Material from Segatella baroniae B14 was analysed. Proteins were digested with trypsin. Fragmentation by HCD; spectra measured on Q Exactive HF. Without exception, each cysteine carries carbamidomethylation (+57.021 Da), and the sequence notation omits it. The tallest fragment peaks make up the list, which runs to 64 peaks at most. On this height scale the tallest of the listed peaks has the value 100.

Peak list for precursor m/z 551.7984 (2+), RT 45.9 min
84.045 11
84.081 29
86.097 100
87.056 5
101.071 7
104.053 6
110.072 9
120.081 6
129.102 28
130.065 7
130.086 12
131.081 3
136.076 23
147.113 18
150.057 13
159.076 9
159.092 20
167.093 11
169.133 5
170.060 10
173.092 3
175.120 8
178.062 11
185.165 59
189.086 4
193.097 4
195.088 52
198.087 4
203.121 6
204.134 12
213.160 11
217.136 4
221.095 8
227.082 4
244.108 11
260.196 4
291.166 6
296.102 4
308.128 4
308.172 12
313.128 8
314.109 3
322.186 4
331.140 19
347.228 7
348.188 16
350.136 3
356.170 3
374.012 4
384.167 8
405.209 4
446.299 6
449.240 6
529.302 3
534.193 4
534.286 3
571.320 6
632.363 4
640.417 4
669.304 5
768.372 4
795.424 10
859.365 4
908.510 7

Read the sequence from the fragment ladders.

The neutral mass of the precursor (m/z 551.7984, 2+) is 1101.582 Da.

y ions read from the C-terminal end; the starting point is water plus a proton (19.018):
y1 147.113: +128.095 = K
y2 260.196: +113.083 = L/I
y3 347.228: +87.032 = S
y4 446.299: +99.071 = V
y 632.363: +186.064 = tentatively W, or A + D, or E + G, order unknown
y 795.424: +163.061 = Y
y 908.510: +113.086 = L/I
The whole peptide (MH+) lies 194.08 above the last y ion, matching tentatively G + H, order unknown

The b ladder begins at 1.007 (a proton) and is read from the N-terminus:
b2 195.088: +194.081 = tentatively G + H, order unknown
b3 308.172: +113.084 = L/I

Together the steps give {194.081}LY{186.064}VSLK, with each open stretch written as its mass. Mass does not tell L from I, so L stands for either.

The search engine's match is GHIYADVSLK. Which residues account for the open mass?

194.081 = GH (calculated 194.080)
186.064 = AD (calculated 186.064)
Total: 1101.582 Da calculated, 1101.582 Da from the precursor.

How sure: 99%
Peak labels: y1 at 147.11; y2 at 260.20; y3 at 347.23; y4 at 446.30; y6 at 632.36; y7 at 795.42; y8 at 908.51; b2 at 195.09; b3 at 308.17; y1-H2O at 129.10; y1-NH3 at 130.09; a2 at 167.09; int YAD at 350.14; imm K-NH3 at 84.08; imm L/I at 86.10; imm H at 110.07; imm Y at 136.08